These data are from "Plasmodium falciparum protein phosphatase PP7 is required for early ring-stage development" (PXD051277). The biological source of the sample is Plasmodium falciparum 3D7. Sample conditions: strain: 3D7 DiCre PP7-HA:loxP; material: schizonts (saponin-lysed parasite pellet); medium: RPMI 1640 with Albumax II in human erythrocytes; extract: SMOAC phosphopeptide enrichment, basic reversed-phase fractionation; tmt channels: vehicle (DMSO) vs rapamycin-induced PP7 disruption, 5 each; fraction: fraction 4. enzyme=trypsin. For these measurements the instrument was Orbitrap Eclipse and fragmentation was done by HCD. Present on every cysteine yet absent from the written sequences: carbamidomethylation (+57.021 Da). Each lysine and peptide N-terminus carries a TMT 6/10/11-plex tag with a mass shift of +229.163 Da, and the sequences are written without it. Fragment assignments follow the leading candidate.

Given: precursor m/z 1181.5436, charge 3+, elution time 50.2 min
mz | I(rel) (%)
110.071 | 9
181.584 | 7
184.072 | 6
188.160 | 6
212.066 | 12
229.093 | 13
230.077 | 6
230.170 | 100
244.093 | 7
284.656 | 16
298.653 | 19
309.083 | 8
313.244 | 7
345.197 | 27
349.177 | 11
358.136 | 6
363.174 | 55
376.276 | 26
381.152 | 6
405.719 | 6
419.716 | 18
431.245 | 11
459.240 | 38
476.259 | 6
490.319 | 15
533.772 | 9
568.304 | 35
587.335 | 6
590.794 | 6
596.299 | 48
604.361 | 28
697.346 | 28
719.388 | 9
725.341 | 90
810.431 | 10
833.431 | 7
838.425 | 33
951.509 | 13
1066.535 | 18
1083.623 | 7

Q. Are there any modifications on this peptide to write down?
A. Yes, modified as follows: oxidation on M12.

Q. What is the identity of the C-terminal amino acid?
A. Lysine [K].

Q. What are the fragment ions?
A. 376.276 y1 +K; 490.319 y2 +N; 604.361 y3 +N; 719.388 y4 +D; 833.431 y5 +N; 345.197 b1 +D; 459.240 b2 +N; 596.299 b3 +H; 298.653 b3²⁺; 725.341 b4 +E; 363.174 b4²⁺; 838.425 b5 +I; 419.716 b5²⁺; 951.509 b6 +L; 476.259 b6²⁺; 1066.535 b7 +D; 533.772 b7²⁺; 590.794 b8²⁺ +N; 587.335 y3-NH3; 431.245 a2; 568.304 a3; 697.346 a4; 810.431 a5; 229.093 int(NN); 230.077 int(DN); 244.093 int(NE); 358.136 int(NNE); 381.152 int(NHE); 110.071 immonium H; 230.170 intact tag

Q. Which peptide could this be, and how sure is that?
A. DNHEILDNNEIM(ox)NNNENVNNNNDNNK
Estimated probability: 99%